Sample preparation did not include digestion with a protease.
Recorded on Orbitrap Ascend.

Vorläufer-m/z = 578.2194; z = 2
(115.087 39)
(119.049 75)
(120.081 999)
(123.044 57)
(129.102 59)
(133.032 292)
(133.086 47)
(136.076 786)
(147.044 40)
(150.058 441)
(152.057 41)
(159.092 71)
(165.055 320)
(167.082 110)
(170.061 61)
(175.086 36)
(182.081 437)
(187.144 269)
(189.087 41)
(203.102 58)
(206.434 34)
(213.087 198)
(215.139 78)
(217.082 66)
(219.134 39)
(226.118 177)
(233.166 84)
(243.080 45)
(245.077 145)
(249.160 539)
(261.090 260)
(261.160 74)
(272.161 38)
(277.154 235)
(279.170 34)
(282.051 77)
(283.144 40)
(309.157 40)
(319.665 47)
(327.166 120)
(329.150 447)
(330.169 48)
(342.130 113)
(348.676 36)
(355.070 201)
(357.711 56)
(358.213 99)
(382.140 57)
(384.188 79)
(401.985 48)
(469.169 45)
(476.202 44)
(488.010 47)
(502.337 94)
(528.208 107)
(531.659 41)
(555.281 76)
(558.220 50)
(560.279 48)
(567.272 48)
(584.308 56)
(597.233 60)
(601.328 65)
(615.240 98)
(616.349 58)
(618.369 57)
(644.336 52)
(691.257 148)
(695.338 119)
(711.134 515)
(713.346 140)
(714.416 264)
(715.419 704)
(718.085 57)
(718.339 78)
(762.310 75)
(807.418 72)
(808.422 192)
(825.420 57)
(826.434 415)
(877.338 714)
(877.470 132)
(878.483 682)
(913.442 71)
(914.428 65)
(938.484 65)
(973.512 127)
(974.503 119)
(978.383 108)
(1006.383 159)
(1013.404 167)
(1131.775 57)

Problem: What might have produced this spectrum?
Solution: {"WPDESFDEM": 0.99}

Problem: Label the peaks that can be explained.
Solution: imm. F (120.081), y_1 (150.058), imm. W (159.092), y_2-H2O (261.090), internal-PDE (342.130), b_4 (528.208), b_5-H2O (597.233), b_5 (615.240), internal-PDESFD (691.257), b_6 (762.310), b_7 (877.338), a_8 (978.383), b_8 (1006.383)

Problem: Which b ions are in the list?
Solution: b4, b5, b6, b7 and b8.